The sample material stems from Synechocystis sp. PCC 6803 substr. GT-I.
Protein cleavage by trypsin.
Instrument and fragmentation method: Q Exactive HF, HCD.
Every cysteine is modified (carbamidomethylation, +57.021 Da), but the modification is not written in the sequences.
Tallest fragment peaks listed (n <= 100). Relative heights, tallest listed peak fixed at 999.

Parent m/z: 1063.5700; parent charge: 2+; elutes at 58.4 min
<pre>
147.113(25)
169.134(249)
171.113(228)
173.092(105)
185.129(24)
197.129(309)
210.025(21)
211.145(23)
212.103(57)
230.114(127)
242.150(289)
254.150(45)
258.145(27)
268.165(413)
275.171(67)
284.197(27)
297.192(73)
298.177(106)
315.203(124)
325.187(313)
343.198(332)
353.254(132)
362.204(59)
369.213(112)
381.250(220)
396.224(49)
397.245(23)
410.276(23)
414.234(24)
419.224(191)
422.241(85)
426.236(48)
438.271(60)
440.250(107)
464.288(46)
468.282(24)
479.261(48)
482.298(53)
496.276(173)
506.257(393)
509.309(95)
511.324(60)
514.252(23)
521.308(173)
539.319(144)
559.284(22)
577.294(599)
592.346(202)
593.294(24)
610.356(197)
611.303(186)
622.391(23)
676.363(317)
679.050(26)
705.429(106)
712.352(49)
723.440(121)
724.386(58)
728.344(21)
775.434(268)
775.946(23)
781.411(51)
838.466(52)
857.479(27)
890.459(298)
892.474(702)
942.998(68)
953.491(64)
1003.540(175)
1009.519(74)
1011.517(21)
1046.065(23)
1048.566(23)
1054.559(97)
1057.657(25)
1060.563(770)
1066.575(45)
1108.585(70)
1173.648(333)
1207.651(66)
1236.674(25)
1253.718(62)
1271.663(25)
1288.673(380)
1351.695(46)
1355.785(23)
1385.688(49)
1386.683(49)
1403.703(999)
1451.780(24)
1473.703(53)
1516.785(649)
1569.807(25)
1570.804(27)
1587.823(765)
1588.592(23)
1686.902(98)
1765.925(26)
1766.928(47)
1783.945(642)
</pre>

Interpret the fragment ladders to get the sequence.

The precursor ion (m/z 1063.5700, charge 2+) has a neutral mass of 2125.125 Da.

y ions read from the C-terminal end; the starting point is water plus a proton (19.018):
y1 147.113: +128.095 = K
y2 275.171: +128.058 = Q
y3 362.204: +87.033 = S
y4 419.224: +57.020 = G
y5 506.257: +87.033 = S
y6 577.294: +71.037 = A
y7 676.363: +99.069 = V
y8 775.434: +99.071 = V
y9 890.459: +115.025 = D
y10 1003.540: +113.081 = L/I
y11 1060.563: +57.023 = G
y12 1173.648: +113.085 = L/I
y13 1288.673: +115.025 = D
y14 1403.703: +115.030 = D
y15 1516.785: +113.082 = L/I
y16 1587.823: +71.038 = A
y17 1686.902: +99.079 = V
y18 1783.945: +97.043 = P
What is left from the last y ion to MH+: 342.19 = a gap consistent with R + W

The b series goes from the N-terminus, and its starting value is a proton (1.007):
b2 171.113: +170.106 = a gap consistent with A + V, or G + L/I
b3 242.150: +71.037 = A
b4 343.198: +101.048 = T
b5 440.250: +97.052 = P
b6 539.319: +99.069 = V
b7 610.356: +71.037 = A
b8 723.440: +113.084 = L/I
b9 838.466: +115.026 = D
b10 953.491: +115.025 = D
b11 1066.575: +113.084 = L/I
b13 1236.674: +170.099 = a gap consistent with A + V, or G + L/I

From these steps alone: {170.106}ATPVALDDLGLDVVASGSQK. L stands for leucine or isoleucine, which have the same mass.

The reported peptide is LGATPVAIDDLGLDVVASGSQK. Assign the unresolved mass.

LG accounts for the 170.106 gap (calc. 170.106).
Calculated mass 2125.127 Da; observed 2125.125 Da.

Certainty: almost certain, 99%
Fragment matches:
  147.113 y1
  169.134 int PV-CO
  171.113 b2
  173.092 int AT
  185.129 int AI
  197.129 int PV
  212.103 int GAT-H2O
  230.114 int GAT
  242.150 b3
  258.145 y2-NH3
  268.165 int PVA
  275.171 y2
  284.197 int VAI
  298.177 int TPV
  315.203 a4
  325.187 b4-H2O
  343.198 b4
  362.204 y3
  369.213 int ATPV
  381.250 int PVAI
  419.224 y4
  422.241 b5-H2O
  440.250 b5
  496.276 int PVAID
  506.257 y5
  511.324 a6
  521.308 b6-H2O
  539.319 b6
  559.284 y6-H2O
  577.294 y6
  592.346 b7-H2O
  610.356 b7
  611.303 int PVAIDD
  676.363 y7
  705.429 b8-H2O
  723.440 b8
  775.434 y8
  838.466 b9
  890.459 y9
  892.474 y18 2+
  942.998 y19 2+
  953.491 b10
  1003.540 y10
  1048.566 b11-H2O
  1054.559 p-H2O 2+
  1060.563 y11
  1066.575 b11
  1173.648 y12
  1236.674 b13
  1288.673 y13
  1385.688 y14-H2O
  1386.683 y14-NH3
  1403.703 y14
  1516.785 y15
  1569.807 y16-H2O
  1570.804 y16-NH3
  1587.823 y16
  1686.902 y17
  1765.925 y18-H2O
  1766.928 y18-NH3
  1783.945 y18